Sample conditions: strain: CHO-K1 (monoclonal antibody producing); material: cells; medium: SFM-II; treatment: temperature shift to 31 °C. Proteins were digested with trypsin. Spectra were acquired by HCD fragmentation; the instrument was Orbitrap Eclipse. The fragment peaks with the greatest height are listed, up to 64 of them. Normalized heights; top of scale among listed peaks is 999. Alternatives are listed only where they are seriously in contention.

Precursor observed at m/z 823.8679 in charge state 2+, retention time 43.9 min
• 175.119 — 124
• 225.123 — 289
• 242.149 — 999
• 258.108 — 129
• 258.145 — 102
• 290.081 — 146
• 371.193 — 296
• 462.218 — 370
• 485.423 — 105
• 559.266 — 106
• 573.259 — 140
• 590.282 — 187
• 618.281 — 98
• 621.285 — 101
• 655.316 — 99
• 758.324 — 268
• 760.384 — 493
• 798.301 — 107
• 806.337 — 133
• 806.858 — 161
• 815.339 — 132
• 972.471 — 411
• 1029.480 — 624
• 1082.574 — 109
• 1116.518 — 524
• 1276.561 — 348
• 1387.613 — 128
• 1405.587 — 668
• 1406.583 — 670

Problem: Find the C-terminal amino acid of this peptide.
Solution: It is lysine (K).

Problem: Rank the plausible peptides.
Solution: LQEC[Carbamidomethyl]SGPDGLQGEEK
How sure: 99%

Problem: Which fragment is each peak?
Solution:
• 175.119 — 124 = ?
• 225.123 — 289 = b2-NH3
• 242.149 — 999 = b2
• 258.108 — 129 = internal QE
• 258.145 — 102 = y2-H2O
• 290.081 — 146 = internal EC[Carbamidomethyl]
• 371.193 — 296 = b3
• 462.218 — 370 = y4
• 485.423 — 105 = ?
• 559.266 — 106 = ?
• 573.259 — 140 = y5-NH3
• 590.282 — 187 = y5
• 618.281 — 98 = ?
• 621.285 — 101 = ?
• 655.316 — 99 = ?
• 758.324 — 268 = y14-H2O 2+
• 760.384 — 493 = y7
• 798.301 — 107 = ?
• 806.337 — 133 = ?
• 806.858 — 161 = ?
• 815.339 — 132 = ?
• 972.471 — 411 = y9
• 1029.480 — 624 = y10
• 1082.574 — 109 = ?
• 1116.518 — 524 = y11
• 1276.561 — 348 = y12
• 1387.613 — 128 = ?
• 1405.587 — 668 = y13
• 1406.583 — 670 = y13 13C